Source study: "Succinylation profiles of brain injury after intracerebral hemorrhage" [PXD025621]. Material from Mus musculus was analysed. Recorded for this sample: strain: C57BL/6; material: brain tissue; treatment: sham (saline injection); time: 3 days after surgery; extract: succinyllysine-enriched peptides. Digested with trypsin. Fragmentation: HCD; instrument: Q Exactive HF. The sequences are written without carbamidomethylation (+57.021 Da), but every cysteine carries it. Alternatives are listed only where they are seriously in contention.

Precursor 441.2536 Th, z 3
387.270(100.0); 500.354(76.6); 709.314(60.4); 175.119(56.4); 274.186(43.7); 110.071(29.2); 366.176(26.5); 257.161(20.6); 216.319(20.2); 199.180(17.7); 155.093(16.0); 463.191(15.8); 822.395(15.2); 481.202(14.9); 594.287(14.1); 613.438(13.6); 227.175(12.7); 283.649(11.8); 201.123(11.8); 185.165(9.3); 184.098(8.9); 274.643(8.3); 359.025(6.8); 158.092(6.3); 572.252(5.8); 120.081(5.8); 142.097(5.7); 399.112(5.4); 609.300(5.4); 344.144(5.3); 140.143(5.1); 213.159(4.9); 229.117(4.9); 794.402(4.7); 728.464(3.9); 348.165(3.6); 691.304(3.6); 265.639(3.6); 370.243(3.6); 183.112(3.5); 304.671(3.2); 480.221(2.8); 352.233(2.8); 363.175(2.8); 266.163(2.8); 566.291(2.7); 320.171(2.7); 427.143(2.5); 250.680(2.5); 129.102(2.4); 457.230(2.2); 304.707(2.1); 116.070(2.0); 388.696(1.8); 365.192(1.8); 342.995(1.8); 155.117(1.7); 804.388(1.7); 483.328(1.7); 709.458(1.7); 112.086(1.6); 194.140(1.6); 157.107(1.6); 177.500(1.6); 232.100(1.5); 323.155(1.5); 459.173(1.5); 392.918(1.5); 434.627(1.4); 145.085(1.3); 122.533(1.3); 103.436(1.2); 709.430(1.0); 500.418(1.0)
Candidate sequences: {"HK(succ)DIDILIVR": "high"}
Modifications: succinylation on K2
Precursor error: -0.9 ppm
Share of listed intensity explained: 80%
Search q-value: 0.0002
Neutral mass: 1320.739 Da
Order not fixed by the main ion series: H1-K2
Explained peaks:
ion	m/z
imm H	110.071
imm R-NH3	112.086
y(1)-H2O	157.107
y(1)-NH3	158.092
y(1)	175.119
int IV-CO	185.165
y(3)^2	194.140
int IL-CO	199.180
int DI-CO	201.123
int IV	213.159
int IL	227.175
int DI	229.117
b(3)-H2O^2	232.100
y(4)^2	250.680
y(2)-NH3	257.161
y(2)	274.186
int K(succ)D	344.144
b(2)-H2O	348.165
b(2)	366.176
y(3)-NH3	370.243
y(3)	387.270
int K(succ)DI	457.230
b(3)-H2O	463.191
b(3)	481.202
y(4)-NH3	483.328
y(4)	500.354
a(4)	566.291
int K(succ)DID	572.252
b(4)	594.287
y(5)	613.438
b(5)-H2O	691.304
b(5)	709.314
y(6)	728.464
a(6)	794.402
b(6)-H2O	804.388
b(6)	822.395